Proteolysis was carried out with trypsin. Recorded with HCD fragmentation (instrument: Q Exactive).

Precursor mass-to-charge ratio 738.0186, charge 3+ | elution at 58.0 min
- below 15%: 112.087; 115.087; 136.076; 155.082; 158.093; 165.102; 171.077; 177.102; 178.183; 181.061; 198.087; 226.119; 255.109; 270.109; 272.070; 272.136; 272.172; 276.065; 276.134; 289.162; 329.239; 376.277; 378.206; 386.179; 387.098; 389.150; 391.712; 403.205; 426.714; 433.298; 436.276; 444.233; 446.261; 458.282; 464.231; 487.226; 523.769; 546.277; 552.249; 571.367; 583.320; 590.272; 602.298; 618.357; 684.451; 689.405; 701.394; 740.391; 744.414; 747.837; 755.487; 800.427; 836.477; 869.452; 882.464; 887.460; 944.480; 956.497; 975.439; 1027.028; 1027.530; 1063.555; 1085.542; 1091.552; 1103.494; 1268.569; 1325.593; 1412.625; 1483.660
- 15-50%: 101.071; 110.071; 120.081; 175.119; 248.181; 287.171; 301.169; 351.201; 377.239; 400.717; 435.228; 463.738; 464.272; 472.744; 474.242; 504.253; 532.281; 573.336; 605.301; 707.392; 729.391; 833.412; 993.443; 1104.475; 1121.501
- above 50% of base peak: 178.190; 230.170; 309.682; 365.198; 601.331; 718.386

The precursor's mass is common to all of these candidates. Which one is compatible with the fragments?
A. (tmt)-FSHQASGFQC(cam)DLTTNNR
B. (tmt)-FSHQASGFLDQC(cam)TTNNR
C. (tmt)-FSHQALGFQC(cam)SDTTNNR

Result: A, (tmt)-FSHQASGFQC(cam)DLTTNNR. How many b and y ions does each candidate match? 28 for A, 24 for B and 15 for C.

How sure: 99%
Assigned peaks: {"101.071": "immonium Q", "110.071": "immonium H", "112.087": "immonium R-17", "120.081": "immonium F", "158.093": "y1-17", "175.119": "y1", "230.170": "whole tag", "272.136": "y2-17", "276.065": "internal C(cam)D", "276.134": "internal FQ", "289.162": "y2", "301.169": "b3(2+)", "365.198": "b4(2+)", "377.239": "b1", "386.179": "y3-17", "389.150": "internal C(cam)DL", "391.712": "b5-18(2+)", "400.717": "b5(2+)", "403.205": "y3", "435.228": "b6-18(2+)", "436.276": "a2", "444.233": "b6(2+)", "446.261": "b2-18", "463.738": "b7-18(2+)", "464.231": "b7-17(2+)", "464.272": "b2", "472.744": "b7(2+)", "487.226": "y4-17", "504.253": "y4", "546.277": "b8(2+)", "552.249": "y9-18(2+)", "573.336": "a3", "583.320": "b3-18", "601.331": "b3", "605.301": "y5", "701.394": "a4", "718.386": "y6", "729.391": "b4", "747.837": "b11(2+)", "800.427": "b5", "833.412": "y7", "869.452": "b6-18", "887.460": "b6", "944.480": "b7", "975.439": "y8-18", "993.443": "y8", "1063.555": "a8", "1091.552": "b8", "1103.494": "y9-18", "1104.475": "y9-17", "1121.501": "y9", "1268.569": "y10", "1325.593": "y11", "1412.625": "y12", "1483.660": "y13"}